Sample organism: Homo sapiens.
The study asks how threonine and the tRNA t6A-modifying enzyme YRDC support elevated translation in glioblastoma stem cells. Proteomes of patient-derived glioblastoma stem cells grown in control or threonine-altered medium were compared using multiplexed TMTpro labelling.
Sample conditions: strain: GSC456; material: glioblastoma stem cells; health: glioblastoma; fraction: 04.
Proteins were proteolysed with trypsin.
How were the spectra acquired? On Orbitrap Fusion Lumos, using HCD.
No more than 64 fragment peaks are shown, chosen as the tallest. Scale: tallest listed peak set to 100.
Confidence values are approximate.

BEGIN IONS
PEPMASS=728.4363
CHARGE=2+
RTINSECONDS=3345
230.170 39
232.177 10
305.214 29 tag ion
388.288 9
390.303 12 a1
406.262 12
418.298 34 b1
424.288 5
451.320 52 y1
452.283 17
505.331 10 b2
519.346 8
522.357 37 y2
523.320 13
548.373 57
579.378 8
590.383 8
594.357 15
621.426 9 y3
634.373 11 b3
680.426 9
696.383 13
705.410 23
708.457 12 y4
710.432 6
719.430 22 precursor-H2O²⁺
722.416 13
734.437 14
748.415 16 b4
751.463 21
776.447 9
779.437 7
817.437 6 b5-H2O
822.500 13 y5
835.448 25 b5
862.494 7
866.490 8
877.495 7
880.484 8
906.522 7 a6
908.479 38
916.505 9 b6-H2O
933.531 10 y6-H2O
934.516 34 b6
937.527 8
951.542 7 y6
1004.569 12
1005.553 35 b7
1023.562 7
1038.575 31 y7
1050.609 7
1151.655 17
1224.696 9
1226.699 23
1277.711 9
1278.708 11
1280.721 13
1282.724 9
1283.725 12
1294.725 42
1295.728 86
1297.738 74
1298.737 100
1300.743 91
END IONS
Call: [+304.2071]-LSENSVAK[+304.2071] [very strong]
PTMs: a TMTpro tag on the N-terminus and a TMTpro tag on K8; Formula: C51[13C]14H112N12[15N]4O20; Calculated mass: 1454.8590 Da; Matched intensity: 31%; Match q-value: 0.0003; Protein match: Vacuolar protein sorting-associated protein 8 homolog (VPS8, Q8N3P4); Location: 605-612; Species: Homo sapiens; Measured neutral mass: 1454.858 Da; Stretches of unproven order: none
Looks chimeric with: [+304.2071]-FAAQGEPK[+304.2071] (2+), giving 523.320 [b2]; 548.373 [y2]; 594.357 [b3]; 722.416 [b4]; 734.437 [y4]; 779.437 [b5]; 862.494 [y5]; 908.479 [b6]; 1004.569 [y7]